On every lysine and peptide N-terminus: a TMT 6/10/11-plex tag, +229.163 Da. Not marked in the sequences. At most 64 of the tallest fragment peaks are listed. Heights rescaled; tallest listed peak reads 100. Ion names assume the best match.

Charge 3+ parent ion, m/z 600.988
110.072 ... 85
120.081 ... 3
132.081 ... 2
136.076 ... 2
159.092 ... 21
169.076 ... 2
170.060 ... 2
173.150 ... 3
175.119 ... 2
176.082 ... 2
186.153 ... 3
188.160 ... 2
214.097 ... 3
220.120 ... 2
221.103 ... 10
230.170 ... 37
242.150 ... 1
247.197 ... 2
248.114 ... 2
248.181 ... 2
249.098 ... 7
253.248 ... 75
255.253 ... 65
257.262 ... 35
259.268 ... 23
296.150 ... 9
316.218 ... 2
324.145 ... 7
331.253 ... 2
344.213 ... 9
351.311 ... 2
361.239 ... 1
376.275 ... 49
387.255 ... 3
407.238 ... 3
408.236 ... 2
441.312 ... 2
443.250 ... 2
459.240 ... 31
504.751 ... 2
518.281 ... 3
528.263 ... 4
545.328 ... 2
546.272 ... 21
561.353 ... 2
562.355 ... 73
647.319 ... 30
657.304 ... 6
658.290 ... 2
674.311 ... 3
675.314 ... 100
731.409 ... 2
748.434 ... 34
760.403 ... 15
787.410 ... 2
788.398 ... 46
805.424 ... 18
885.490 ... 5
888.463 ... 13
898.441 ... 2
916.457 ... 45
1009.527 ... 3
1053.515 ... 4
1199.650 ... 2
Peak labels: 376.275 (y1 +K), 562.355 (y2 +W), 748.434 (y3 +W), 885.490 (y4 +H), 443.250 (y4²⁺), 344.213 (b1 +N), 459.240 (b2 +D), 546.272 (b3 +S), 675.314 (b4 +E), 788.398 (b5 +L), 916.457 (b6 +Q), 1053.515 (b7 +H), 545.328 (y2-NH3), 731.409 (y3-NH3), 528.263 (b3-H2O), 657.304 (b4-H2O), 658.290 (b4-NH3), 898.441 (b6-H2O), 316.218 (a1), 518.281 (a3), 647.319 (a4), 760.403 (a5), 888.463 (a6), 242.150 (LQ internal), 296.150 (HW-CO internal), 324.145 (HW internal), 110.072 (immonium H), 159.092 (immonium W), 230.170 (intact tag)
Leading candidate: NDSELQHWWK
Match confidence: firm, 99%
Modified residues: only the fixed ones
Elemental formula: C77[13C]8H123N19[15N]2O22
Calculated monoisotopic mass: 1799.9361 Da
Order not shown by the fragments: none

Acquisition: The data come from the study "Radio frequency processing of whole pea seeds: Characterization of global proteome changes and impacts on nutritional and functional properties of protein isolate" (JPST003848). The sample was obtained from Lathyrus oleraceus subsp. oleraceus. The sample: material: seed protein isolate. Cleavage enzyme: trypsin. MS/MS acquired on Q Exactive.